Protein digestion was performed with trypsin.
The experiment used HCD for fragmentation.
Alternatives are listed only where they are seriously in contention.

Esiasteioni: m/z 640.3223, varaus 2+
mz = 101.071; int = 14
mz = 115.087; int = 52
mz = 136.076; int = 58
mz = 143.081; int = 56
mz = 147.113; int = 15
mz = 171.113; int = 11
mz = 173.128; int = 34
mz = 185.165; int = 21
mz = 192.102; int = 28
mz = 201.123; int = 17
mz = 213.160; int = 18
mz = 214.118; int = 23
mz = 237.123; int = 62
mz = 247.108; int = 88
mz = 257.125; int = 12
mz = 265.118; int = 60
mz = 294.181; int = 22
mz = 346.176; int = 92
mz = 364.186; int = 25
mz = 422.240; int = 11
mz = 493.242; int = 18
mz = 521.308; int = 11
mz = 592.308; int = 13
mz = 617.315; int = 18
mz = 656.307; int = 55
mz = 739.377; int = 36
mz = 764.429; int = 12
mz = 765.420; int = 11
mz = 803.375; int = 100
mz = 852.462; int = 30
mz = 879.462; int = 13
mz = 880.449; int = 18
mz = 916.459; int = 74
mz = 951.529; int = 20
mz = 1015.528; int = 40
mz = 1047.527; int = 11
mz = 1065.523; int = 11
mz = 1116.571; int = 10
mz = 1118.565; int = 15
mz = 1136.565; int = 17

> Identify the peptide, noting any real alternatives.
YTVLFYQM[Oxidation]AK
Estimated probability: 0.99
Alternative assignments: nothing close

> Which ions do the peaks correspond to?
101.071 = Imm-Q, 136.076 = Imm-Y, 147.113 = y1, 185.165 = internal-VL-CO, 201.123 = y2-NH3, 213.160 = internal-VL, 237.123 = a2, 247.108 = b2-H2O, 265.118 = b2, 346.176 = b3-H2O, 364.186 = b3, 493.242 = y4, 592.308 = y5-CH4SO, 656.307 = y5, 739.377 = y6-CH4SO, 803.375 = y6, 852.462 = y7-CH4SO, 916.459 = y7, 951.529 = y8-CH4SO, 1015.528 = y8, 1116.571 = y9